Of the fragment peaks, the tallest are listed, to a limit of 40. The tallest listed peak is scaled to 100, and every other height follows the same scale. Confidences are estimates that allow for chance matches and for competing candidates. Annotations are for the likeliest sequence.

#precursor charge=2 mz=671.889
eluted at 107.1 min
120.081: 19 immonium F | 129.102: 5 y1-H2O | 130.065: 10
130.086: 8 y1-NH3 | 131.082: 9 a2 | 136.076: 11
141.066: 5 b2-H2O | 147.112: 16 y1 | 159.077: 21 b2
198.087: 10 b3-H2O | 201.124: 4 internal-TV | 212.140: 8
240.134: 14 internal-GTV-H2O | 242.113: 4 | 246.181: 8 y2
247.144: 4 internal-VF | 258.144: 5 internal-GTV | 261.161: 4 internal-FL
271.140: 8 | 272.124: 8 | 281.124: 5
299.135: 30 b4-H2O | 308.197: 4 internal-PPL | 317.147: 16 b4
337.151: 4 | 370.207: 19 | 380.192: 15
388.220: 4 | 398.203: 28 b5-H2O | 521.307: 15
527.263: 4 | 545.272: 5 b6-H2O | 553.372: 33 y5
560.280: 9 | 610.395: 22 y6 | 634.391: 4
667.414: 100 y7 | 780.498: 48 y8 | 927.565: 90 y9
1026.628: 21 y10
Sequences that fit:
1) GTGTVFLGGPPLVK: 0.99
Modifications: none
Chemical formula: C63H103N15O17
Monoisotopic mass: 1341.7656 Da
Intensity explained: 81%
Backbone bonds with an ion: 9 of 13
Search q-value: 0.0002
Organism: Caenorhabditis elegans
Order not shown by the fragments: G1-T2, G3-T4, P10-L12

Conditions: The sample analysed here came from Caenorhabditis elegans. Conditions of this sample: material: whole animals, neuronal proteins labelled by TurboID; genotype: pkc-1(nj3) loss of function; pan-neuronal TurboID; time: young adult; extract: streptavidin-enriched proteins, total peptides. Proteins were cut into peptides with trypsin. The peptide ions were fragmented by HCD; the mass spectrometer was Q Exactive HF.